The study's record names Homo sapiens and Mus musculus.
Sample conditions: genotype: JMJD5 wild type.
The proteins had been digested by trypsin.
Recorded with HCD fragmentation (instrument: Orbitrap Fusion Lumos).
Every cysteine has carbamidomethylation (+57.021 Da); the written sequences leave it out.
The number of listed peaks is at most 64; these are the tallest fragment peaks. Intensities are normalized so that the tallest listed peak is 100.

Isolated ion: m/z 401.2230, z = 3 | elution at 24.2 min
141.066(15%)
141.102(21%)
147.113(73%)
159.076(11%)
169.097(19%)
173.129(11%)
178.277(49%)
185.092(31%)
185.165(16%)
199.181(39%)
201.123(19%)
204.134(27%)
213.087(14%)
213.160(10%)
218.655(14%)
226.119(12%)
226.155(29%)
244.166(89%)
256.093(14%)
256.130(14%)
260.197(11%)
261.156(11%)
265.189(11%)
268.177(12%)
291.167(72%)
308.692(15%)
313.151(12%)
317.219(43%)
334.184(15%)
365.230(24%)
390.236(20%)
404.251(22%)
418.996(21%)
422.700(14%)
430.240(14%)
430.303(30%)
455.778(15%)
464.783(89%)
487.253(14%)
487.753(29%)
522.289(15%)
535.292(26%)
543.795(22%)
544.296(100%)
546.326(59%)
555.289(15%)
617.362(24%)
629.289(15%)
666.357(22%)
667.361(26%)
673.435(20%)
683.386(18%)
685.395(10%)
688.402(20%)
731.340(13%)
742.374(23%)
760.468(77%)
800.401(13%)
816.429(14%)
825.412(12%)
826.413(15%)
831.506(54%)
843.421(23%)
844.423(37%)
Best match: ASDPASSLRVAK
Confidence: 99%
Molecular formula: C50H88N16O18; Calculated monoisotopic mass: 1200.6463 Da; Mass error: +0.8 ppm; Intensity explained: 26%; From protein: RalBP1-associated Eps domain-containing protein 1 (REPS1, Q96D71); Precursor neutral mass: 1200.647 Da
Fragment annotation: 147.113 [y1]; 317.219 [y3]; 673.435 [y6]; 760.468 [y7]; 831.506 [y8]; 464.783 [y9++]; 159.076 [b2]; 201.123 [y2-NH3]; 455.778 [y9-H2O++]; 141.066 [b2-H2O]; 256.093 [b3-H2O]; 256.130 [internal PAS]